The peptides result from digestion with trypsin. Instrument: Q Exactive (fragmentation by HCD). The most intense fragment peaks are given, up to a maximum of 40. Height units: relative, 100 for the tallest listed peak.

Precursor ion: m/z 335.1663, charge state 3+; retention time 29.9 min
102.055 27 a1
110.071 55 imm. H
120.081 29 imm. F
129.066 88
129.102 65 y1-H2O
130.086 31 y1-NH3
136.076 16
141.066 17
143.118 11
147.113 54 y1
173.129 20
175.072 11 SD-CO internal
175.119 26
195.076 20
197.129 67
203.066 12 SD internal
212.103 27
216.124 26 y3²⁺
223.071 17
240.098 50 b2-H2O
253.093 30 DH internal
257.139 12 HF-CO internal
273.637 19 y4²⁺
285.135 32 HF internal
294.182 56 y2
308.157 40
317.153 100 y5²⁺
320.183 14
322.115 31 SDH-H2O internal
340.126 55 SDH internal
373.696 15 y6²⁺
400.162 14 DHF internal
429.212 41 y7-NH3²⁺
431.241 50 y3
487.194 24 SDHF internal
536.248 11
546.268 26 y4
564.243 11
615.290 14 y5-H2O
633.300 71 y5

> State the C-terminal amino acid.
K, lysine.

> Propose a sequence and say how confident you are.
{"EQLSDHFK": "99%"}

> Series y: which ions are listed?
y1, y2, y3, y4, y5 and y6.

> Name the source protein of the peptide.
Annexin A10 (ANXA10, Q9UJ72, Homo sapiens), residues 73 to 80.

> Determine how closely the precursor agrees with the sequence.
The expected m/z is 335.1663, making the error 0.0 ppm.